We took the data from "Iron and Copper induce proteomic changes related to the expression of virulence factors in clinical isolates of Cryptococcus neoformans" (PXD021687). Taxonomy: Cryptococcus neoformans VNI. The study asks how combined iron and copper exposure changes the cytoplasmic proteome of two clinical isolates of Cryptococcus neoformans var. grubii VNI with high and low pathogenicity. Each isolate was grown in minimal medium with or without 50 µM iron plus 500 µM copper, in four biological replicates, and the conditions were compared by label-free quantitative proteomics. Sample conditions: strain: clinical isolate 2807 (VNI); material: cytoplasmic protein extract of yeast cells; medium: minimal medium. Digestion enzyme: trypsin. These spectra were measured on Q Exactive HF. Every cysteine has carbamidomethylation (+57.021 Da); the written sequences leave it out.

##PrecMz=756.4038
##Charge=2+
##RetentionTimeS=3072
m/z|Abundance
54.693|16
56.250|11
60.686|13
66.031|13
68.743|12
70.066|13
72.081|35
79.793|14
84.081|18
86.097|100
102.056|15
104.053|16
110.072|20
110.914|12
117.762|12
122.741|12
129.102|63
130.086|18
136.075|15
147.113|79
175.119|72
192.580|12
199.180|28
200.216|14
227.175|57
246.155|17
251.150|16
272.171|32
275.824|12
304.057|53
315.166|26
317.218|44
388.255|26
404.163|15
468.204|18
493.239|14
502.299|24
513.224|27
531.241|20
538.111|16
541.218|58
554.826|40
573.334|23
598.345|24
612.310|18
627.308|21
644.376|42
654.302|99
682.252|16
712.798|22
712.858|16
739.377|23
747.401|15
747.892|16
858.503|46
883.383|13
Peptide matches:
1) MGGASHITIAANAGIK: 99%
Modified residues: none
Monoisotopic mass: 1510.7926 Da
Mass error: +0.3 ppm
Taxon: Cryptococcus neoformans
Order taken from the database: M1-A4, T8-I9, G14-I15
Interpreted peaks: 147.11 [y(1)]; 317.22 [y(3)]; 388.26 [y(4)]; 502.30 [y(5)]; 573.33 [y(6)]; 644.38 [y(7)]; 858.50 [y(9)]; 554.83 [y(11)^2+]; 598.35 [y(12)^2+]; 404.16 [b(5)]; 541.22 [b(6)]; 654.30 [b(7)]; 129.10 [y(1)-H2O]; 130.09 [y(1)-NH3]; 513.22 [a(6)]; 747.40 [precursor-H2O^2+]; 747.89 [precursor-NH3^2+]; 251.15 [HI internal]; 84.08 [imm K-NH3]; 86.10 [imm L/I]; 104.05 [imm M]; 110.07 [imm H]